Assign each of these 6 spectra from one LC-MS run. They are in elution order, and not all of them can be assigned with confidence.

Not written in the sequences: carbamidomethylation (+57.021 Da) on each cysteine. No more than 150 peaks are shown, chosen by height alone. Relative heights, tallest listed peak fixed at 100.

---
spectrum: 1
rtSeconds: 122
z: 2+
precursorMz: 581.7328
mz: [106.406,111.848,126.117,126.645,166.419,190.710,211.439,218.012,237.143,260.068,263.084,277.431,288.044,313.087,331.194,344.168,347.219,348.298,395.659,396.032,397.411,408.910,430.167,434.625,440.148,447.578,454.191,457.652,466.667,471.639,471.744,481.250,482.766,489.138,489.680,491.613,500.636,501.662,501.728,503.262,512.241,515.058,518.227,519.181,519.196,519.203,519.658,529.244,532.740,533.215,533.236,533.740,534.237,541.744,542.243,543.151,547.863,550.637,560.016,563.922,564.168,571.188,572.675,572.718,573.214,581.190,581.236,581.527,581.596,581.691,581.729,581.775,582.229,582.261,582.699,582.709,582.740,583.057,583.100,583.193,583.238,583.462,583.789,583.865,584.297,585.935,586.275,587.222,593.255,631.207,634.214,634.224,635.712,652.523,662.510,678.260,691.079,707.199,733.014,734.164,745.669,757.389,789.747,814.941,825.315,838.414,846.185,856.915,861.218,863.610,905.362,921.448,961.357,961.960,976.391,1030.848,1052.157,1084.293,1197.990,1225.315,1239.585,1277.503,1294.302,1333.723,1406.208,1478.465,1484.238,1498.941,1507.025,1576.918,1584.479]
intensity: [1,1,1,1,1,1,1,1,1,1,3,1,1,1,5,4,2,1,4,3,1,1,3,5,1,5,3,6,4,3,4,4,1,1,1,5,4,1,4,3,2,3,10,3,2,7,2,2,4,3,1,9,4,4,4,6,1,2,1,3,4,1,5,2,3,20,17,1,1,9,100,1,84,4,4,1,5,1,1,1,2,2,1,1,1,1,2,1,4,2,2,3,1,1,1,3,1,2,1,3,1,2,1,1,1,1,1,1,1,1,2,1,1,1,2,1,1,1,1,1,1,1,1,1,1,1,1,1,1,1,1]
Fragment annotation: 519.196: y3 +TY[Phospho]R, 634.224: y4 +D, 395.659: y5++ +R, 905.362: y6 +D, 976.391: y7 +A, 529.244: b5, 532.740: precursor-H3PO4++, 572.718: precursor-H2O++, 573.214: precursor-NH3++, 581.729: precursor++, 582.229: precursor++ iso1
Shortlist: {"GEADRDTY[Phospho]R": 0.90}

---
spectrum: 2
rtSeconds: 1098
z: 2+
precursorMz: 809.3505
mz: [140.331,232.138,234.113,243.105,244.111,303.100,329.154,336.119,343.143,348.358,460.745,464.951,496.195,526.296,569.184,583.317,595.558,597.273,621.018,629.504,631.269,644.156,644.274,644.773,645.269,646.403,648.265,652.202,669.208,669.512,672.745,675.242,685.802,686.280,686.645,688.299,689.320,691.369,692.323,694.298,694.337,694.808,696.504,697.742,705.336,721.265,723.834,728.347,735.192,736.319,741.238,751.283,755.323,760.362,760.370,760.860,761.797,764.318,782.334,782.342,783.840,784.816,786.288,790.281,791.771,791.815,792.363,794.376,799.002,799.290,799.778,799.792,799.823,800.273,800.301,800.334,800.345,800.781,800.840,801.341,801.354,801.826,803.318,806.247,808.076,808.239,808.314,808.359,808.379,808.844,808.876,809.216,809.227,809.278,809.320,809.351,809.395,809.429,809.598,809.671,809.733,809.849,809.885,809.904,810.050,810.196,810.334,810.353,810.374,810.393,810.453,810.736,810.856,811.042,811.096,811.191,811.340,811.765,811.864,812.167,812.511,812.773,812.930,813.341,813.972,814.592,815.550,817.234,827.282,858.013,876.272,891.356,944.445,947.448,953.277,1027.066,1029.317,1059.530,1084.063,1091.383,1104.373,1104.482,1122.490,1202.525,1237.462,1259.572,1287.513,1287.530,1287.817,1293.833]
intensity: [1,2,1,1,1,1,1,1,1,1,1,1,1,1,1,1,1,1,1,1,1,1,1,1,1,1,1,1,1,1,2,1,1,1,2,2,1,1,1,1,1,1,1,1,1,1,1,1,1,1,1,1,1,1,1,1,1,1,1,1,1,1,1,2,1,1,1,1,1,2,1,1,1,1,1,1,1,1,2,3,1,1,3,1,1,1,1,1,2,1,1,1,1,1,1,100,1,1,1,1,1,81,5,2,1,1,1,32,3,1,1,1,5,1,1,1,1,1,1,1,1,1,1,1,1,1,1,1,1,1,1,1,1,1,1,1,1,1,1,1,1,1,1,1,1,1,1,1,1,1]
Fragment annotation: 232.138: y2 +GR, 803.318: y6, 1104.482: y9 +TLS, 694.298: y12++ +EGP, 728.347: b7, 329.154: y3-H2O, 786.288: y6-NH3, 760.362: precursor-H3PO4++, 800.345: precursor-H2O++, 800.840: precursor-NH3++, 809.351: precursor++, 760.860: precursor-H3PO4++ iso1, 801.341: precursor-NH3++ iso1
Shortlist: {"TEEGPTLSY[Phospho]GRDGR": 0.75, "TEEGPTLS[Phospho]YGRDGR": 0.10}

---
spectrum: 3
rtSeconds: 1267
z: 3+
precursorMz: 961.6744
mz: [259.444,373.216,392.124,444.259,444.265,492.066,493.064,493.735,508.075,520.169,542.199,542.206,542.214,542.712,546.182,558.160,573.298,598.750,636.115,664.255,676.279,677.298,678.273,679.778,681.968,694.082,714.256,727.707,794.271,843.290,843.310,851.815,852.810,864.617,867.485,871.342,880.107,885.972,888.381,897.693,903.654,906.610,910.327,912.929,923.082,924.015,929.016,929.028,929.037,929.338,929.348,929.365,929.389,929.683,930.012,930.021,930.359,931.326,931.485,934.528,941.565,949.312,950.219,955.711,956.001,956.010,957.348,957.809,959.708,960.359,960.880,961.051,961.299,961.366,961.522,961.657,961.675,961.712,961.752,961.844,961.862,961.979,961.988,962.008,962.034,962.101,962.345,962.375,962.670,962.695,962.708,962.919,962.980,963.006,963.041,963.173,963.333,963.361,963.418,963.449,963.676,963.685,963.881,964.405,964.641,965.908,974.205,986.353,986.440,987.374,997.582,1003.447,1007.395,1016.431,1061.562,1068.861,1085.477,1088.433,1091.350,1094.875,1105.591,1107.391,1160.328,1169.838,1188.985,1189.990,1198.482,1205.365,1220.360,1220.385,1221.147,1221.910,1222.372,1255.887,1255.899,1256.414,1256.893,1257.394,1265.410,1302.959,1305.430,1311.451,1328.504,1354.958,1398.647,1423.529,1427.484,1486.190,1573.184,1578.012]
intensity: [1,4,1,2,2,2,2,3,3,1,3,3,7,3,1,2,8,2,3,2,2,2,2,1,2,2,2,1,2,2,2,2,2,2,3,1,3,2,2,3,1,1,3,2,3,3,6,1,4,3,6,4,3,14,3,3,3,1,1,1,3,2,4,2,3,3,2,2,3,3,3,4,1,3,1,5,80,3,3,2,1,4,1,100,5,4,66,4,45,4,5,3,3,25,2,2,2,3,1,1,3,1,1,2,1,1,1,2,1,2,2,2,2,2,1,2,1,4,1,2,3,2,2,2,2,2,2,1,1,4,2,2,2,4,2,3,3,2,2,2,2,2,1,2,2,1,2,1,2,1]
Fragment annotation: 373.216: y3 +PTR, 444.259: y4 +A, 573.298: y5 +E, 871.342: y7 +S[Phospho]M, 986.353: y8 +D, 542.214: y9++ +P, 664.255: y11++ +ED, 1311.451: y22++, 520.169: b4, 676.279: b5 +R, 1088.433: b9, 1427.484: b12 +GS[Phospho]D, 714.256: b12++, 843.290: b14++ +EE, 949.312: b16++ +DP, 1220.385: b20++, 1255.899: b21++ +A, 1354.958: b23++ +PT, 888.381: y8-H3PO4, 679.778: y12-H3PO4++, 1302.959: y22-NH3++, 851.815: b15-H3PO4++, 929.016: precursor-H3PO4+++, 956.001: precursor-NH3+++, 961.675: precursor+++, 542.712: y9++ iso1
Shortlist: {"TCEERPAEDGS[Phospho]DEEDPDS[Phospho]MEAPTR": 0.98}

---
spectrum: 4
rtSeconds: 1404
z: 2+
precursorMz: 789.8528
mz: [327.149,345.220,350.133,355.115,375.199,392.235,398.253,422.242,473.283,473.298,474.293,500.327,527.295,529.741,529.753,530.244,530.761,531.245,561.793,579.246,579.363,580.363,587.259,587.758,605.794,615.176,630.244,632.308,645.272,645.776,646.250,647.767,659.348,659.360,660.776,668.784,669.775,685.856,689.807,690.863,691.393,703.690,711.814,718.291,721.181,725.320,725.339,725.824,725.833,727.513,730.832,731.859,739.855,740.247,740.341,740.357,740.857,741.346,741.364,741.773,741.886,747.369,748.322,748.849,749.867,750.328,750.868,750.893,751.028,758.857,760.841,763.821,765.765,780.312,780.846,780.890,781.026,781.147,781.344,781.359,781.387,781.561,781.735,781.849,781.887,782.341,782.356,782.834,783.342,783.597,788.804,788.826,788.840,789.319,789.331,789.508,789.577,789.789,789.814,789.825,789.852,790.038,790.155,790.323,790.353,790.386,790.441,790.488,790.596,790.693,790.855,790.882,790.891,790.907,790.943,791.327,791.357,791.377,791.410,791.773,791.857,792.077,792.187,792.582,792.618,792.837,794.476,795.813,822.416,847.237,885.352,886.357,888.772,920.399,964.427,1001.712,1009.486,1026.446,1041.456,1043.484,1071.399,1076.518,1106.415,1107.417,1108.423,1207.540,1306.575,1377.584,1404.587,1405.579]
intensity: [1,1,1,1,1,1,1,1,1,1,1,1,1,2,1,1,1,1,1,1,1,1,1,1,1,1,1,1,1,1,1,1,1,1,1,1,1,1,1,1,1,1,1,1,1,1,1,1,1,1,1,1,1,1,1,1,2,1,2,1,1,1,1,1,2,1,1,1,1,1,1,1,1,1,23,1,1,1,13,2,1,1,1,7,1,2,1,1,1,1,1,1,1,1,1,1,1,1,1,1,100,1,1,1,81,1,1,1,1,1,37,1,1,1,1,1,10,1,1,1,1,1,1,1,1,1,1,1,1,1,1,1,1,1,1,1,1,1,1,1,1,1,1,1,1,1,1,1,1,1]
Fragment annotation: 345.220: y3 +GLR, 473.283: y4 +Q, 659.348: y6 +GE, 529.741: y8++ +RY[Phospho], 587.259: y9++ +D, 668.784: y10++ +Y, 725.339: y11++ +L, 1106.415: b8, 646.250: b10++ +QG, 1404.587: b11 +L, 885.352: y7-NH3, 1041.456: y8-NH3, 740.857: precursor-H3PO4++, 780.846: precursor-H2O++, 789.852: precursor++, 530.244: y8++ iso1, 587.758: y9++ iso1, 741.364: precursor-H3PO4++ iso1, 1107.417: b8 iso1, 1108.423: b8 iso2, 1405.579: b11 iso1
Shortlist: {"ELYDRY[Phospho]GEQGLR": 0.99}

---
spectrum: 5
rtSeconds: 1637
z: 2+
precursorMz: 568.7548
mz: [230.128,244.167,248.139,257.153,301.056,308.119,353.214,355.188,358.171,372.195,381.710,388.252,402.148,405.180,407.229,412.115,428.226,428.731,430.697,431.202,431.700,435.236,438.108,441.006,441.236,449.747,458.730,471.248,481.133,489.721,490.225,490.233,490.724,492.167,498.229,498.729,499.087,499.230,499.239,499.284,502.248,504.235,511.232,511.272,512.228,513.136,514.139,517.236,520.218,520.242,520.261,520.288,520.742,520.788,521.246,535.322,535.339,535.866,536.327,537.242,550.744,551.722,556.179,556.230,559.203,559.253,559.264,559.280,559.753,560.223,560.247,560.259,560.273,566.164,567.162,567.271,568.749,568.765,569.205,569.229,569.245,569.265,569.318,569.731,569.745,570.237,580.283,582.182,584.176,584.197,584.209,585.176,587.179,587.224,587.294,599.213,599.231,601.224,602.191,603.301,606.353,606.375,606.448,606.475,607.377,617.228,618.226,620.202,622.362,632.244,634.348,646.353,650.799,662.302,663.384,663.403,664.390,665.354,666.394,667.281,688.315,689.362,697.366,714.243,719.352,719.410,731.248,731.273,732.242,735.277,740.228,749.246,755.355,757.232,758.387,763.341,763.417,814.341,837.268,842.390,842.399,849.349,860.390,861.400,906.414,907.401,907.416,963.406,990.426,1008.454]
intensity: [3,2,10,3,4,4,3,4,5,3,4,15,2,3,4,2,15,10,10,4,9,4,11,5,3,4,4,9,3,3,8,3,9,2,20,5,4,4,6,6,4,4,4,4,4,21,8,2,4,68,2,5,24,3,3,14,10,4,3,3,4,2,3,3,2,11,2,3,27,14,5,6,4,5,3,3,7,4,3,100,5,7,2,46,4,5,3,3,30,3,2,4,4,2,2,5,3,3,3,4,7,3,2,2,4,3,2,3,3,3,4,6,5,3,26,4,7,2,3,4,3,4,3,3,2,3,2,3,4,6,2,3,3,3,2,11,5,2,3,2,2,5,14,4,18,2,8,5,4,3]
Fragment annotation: 388.252: y3 +LQK, 535.322: y4 +F, 606.353: y5 +A, 663.384: y6 +G, 906.414: y7 +Y[Phospho], 504.235: y8++ +T, 602.191: b5, 749.246: b6 +F, 646.353: y6-NH3, 990.426: y8-NH3, 513.136: b4-H2O, 584.176: b5-H2O, 731.248: b6-H2O, 559.753: precursor-H2O++, 560.247: precursor-NH3++, 514.139: b4-H2O iso1, 536.327: y4 iso1, 560.259: precursor-H2O++ iso1, 585.176: b5-H2O iso1, 664.390: y6 iso1, 907.416: y7 iso1
Shortlist: {"ETY[Phospho]GAFLQK": 0.99}

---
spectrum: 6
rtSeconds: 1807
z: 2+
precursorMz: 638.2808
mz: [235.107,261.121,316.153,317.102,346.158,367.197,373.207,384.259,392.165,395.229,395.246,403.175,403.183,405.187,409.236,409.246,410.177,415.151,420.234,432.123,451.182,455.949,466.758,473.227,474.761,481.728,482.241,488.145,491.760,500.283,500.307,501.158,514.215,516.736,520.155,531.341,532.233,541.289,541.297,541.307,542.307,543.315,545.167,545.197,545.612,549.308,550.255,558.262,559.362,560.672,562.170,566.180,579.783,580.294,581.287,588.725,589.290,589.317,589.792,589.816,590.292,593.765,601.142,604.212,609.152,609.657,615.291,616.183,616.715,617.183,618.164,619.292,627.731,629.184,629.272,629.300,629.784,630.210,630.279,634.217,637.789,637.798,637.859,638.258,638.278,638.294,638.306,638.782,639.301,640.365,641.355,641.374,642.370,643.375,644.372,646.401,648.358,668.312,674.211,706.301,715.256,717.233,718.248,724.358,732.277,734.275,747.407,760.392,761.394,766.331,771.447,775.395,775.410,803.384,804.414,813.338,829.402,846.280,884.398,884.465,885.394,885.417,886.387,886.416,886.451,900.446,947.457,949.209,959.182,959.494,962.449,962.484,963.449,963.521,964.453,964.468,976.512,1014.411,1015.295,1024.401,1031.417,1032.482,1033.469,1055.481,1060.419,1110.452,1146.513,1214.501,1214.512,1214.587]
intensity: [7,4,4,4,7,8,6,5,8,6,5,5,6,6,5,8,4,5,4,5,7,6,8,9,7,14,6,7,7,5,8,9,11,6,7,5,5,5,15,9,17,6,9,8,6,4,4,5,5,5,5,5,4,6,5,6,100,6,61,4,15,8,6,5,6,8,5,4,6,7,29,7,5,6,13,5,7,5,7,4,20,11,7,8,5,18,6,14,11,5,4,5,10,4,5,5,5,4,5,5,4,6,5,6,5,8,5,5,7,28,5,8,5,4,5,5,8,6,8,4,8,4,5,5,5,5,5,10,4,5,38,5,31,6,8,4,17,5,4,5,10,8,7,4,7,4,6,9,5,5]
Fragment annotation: 501.158: y4, 717.233: y6 +SE, 1060.419: y9 +PVF, 775.395: b7, 1055.481: b9 +S[Phospho]L, 316.153: y3-H2O, 403.183: y4-H3PO4, 766.331: y7-H3PO4, 846.280: y7-H2O, 962.449: y9-H3PO4, 395.229: b4-NH3, 541.307: b5-H2O, 747.407: a7, 589.290: precursor-H3PO4++, 629.272: precursor-H2O++, 638.278: precursor++, 589.792: precursor-H3PO4++ iso1, 590.292: precursor-H3PO4++ iso2, 963.449: y9-H3PO4 iso1, 964.453: y9-H3PO4 iso2
Shortlist: {"SKPVFSES[Phospho]LSD": 0.50, "SKPVFSESLS[Phospho]D": 0.45}

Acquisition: The sample analysed here came from Homo sapiens. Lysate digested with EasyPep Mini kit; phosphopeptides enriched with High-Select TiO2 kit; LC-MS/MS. Recorded for this sample: strain: HEK293T; material: cell lysate; extract: TiO2 phosphopeptide enrichment. Enzyme: trypsin.